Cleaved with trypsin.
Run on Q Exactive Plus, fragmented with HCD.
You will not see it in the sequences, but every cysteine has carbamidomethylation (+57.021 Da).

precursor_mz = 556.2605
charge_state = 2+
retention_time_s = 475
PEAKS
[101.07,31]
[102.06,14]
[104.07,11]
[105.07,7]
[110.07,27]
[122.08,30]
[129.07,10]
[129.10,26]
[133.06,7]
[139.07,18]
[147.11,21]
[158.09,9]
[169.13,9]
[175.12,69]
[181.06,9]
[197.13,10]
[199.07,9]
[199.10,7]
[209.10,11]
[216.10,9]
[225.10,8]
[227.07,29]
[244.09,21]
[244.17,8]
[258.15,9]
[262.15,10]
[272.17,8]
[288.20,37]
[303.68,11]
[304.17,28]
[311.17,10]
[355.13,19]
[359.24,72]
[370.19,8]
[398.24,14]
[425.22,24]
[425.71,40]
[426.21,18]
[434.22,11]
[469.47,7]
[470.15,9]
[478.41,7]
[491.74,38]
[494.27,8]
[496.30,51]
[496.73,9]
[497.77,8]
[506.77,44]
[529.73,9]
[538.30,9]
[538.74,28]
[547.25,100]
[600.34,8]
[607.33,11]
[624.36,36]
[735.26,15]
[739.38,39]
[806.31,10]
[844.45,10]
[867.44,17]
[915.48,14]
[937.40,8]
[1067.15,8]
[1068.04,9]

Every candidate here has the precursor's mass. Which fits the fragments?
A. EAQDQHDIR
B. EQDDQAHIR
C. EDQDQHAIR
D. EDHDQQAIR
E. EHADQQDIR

C, which is EDQDQHAIR.

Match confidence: 0.99
Peaks accounted for: 101.07 immonium Q; 102.06 a1; 110.07 immonium H; 158.09 y1-NH3; 175.12 y1; 209.10 internal HA; 216.10 internal DQ-CO; 227.07 b2-H2O; 244.09 internal DQ; 288.20 y2; 304.17 y5-NH3++; 355.13 b3-H2O; 359.24 y3; 370.19 y6++; 425.22 y7-H2O++; 425.71 y7-NH3++; 434.22 y7++; 470.15 b4-H2O; 491.74 y8++; 496.30 y4; 547.25 precursor-H2O++; 607.33 y5-NH3; 624.36 y5; 735.26 b6-H2O; 739.38 y6; 806.31 b7-H2O; 867.44 y7; 937.40 b8